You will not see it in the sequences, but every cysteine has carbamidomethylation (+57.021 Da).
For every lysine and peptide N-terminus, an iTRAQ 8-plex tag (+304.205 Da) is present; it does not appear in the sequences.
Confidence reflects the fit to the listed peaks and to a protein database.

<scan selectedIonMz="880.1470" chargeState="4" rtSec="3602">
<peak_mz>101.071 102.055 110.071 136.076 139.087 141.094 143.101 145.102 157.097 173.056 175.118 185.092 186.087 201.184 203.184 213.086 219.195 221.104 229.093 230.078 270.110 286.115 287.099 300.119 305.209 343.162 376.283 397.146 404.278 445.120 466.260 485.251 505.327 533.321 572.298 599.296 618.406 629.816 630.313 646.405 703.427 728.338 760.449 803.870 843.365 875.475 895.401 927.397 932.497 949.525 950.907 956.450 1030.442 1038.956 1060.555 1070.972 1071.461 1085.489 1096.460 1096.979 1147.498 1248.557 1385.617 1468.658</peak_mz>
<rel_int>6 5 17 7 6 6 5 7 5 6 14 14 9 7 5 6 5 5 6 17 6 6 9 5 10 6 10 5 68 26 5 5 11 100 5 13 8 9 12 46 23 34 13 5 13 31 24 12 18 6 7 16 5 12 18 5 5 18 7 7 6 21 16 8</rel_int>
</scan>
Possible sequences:
1) VEIGGDGQTTDGTEPSHM[Oxidation]HYELDENYFR [99%]
Formula: C143[13C]7H221N40[15N]O55S | Theoretical neutral mass: 3516.5683 Da | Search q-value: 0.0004 | Protein match: Galactocerebrosidase (Galc, G3V6H1) | Protein positions: 100-127 | Residues the ladder does not order: T9-D11, G12-E14, P15-M18, Y26-F27
Peak annotations:
- 101.071: Imm-Q
- 102.055: Imm-E
- 110.071: Imm-H
- 136.076: Imm-Y
- 157.097: internal PS-CO
- 173.056: internal GD
- 175.118: y1
- 185.092: internal PS
- 186.087: internal GQ
- 230.078: internal GGD
- 287.099: internal GGDG
- 305.209: whole tag
- 343.162: internal IGGD
- 376.283: a1
- 404.278: b1
- 485.251: y3
- 505.327: a2
- 533.321: b2
- 599.296: y4
- 618.406: a3
- 646.405: b3
- 703.427: b4
- 728.338: y5
- 760.449: b5
- 843.365: y6
- 875.475: b6
- 895.401: y14-CH4SO 2+
- 927.397: y14 2+
- 932.497: b7
- 956.450: y7
- 1038.956: y17-CH4SO 2+
- 1060.555: b8
- 1070.972: y17 2+
- 1071.461: y17 2+ isotope
- 1085.489: y8
- 1248.557: y9
- 1385.617: y10
- 1468.658: y11-CH4SO

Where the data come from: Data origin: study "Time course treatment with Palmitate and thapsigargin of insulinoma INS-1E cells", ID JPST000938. Sample: Rattus rattus. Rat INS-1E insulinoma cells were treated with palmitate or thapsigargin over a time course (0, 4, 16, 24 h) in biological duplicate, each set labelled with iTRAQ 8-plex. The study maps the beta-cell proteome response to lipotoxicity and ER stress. Recorded for this sample: material: INS-1E insulinoma cells; strain: INS-1E. Proteins were digested with trypsin. Peptides were fragmented with HCD and the spectra were recorded on LTQ Orbitrap Velos.